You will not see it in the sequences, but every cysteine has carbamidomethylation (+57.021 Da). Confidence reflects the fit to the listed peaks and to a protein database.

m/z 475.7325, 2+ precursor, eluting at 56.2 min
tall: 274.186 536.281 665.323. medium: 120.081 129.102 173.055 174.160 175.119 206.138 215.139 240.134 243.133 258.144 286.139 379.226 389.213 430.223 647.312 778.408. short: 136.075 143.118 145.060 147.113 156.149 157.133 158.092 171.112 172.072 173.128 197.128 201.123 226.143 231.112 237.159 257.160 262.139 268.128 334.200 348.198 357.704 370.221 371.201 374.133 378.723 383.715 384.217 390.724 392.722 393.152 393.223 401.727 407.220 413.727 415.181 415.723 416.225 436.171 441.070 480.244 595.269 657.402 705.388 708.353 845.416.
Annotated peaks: {"175.119": "y1", "274.186": "y2", "389.213": "y3", "536.281": "y4", "665.323": "y5", "778.408": "y6", "173.055": "b2", "286.139": "b3", "415.181": "b4", "158.092": "y1-NH3", "257.160": "y2-NH3", "371.201": "y3-H2O", "647.312": "y5-H2O", "268.128": "b3-H2O", "145.060": "a2", "258.144": "a3", "143.118": "internal-GI-CO", "171.112": "internal-GI", "215.139": "internal-IE-CO", "243.133": "internal-IE", "120.081": "immonium F"}
Matches:
1. DGIEFDVR, probability 99%
Monoisotopic mass: 949.4505 Da | Error: -0.1 ppm | Explained intensity: 69% | Backbone bonds with an ion: 6 of 7 | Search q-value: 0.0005 | Order not shown by the fragments: D1-G2

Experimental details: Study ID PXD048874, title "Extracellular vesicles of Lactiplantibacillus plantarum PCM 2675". Conditions of this sample: organism: Lactiplantibacillus plantarum; strain: PCM 2675; material: extracellular vesicles; medium: MRS agar. Proteolysis: trypsin. Note that the instrument was Q Exactive HF.